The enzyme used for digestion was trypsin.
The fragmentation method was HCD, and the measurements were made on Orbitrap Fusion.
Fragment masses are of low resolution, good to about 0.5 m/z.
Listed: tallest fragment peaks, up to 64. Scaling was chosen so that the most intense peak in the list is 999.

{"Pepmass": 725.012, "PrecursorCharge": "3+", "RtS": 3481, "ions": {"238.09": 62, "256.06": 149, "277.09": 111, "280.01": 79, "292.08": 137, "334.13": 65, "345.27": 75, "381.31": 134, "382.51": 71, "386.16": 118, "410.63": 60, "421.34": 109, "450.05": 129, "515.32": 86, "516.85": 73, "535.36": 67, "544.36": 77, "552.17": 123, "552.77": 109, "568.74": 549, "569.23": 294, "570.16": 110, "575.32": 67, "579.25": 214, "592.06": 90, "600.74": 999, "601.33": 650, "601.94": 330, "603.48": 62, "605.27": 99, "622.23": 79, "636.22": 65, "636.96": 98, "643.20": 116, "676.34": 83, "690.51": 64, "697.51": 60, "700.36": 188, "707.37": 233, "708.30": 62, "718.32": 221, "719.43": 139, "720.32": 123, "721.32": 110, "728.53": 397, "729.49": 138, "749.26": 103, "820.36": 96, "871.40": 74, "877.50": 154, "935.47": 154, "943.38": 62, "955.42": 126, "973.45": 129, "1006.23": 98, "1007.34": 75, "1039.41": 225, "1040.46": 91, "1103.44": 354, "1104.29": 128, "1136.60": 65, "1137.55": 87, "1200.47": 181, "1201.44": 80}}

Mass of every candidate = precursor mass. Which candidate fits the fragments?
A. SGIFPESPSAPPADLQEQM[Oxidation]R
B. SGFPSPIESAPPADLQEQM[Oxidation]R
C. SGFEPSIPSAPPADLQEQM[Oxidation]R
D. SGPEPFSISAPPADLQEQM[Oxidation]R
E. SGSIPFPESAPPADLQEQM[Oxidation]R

Option C: SGFEPSIPSAPPADLQEQM[Oxidation]R.

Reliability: 99%
Interpreted peaks:
- 600.74: y10^2+
- 728.53: y13^2+
- 1103.44: y9
- 707.37: y5
- 718.32: b7
- 579.25: y4
- 700.36: b7-H2O
- 1200.47: y10
- 935.47: y7
- 292.08: b3
- 973.45: b10
- 450.05: y3
- 1104.29: y9 13C
- 955.42: b10-H2O
- 605.27: b6
- 820.36: y6
- 1201.44: y10 13C
- 575.32: b12-H2O^2+
- 636.22: y11^2+
- 708.30: y5 13C
- 410.63: y6^2+